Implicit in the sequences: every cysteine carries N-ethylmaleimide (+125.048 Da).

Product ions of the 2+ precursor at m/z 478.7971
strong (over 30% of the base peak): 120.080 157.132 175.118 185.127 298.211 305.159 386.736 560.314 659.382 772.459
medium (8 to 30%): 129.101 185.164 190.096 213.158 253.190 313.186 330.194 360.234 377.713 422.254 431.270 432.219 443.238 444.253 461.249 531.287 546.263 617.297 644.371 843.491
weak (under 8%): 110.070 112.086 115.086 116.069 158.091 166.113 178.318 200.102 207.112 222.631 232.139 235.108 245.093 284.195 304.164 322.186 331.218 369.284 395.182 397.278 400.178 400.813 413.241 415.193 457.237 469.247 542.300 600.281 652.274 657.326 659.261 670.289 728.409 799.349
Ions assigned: 360.234 is y3 | 431.270 is y4 | 560.314 is y5 | 659.382 is y6 | 330.194 is y6++ | 772.459 is y7 | 386.736 is y7++ | 843.491 is y8 | 422.254 is y8++ | 185.127 is b2 | 298.211 is b3 | 397.278 is b4 | 129.101 is y1-H2O | 542.300 is y5-H2O | 157.132 is a2 | 369.284 is a4 | 185.164 is LV-CO internal | 213.158 is LV internal | 284.195 is ALV internal | 112.086 is imm. R-NH3
Ranking:
1. LALVEAGRK | 95%
PTMs: none
Calculated monoisotopic mass: 955.5815 Da
Intensity explained: 56%
Precursor neutral mass: 955.580 Da
Residues the ladder does not order: G7-K9
Another precursor seems to contribute: SWHTGTFANQER (3+, m/z 478.56): 175.118 is y1 | 432.219 is y3 | 546.263 is y4 | 617.297 is y5 | 670.289 is b6

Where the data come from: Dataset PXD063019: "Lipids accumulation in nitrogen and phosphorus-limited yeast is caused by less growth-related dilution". Species listed for the study: Yarrowia lipolytica and Rhodotorula toruloides. The sample: strain: IFO0880; material: cells; method: label-free data-dependent acquisition, Orbitrap Fusion Lumos. The proteins were cleaved with trypsin. Which fragmentation method? HCD.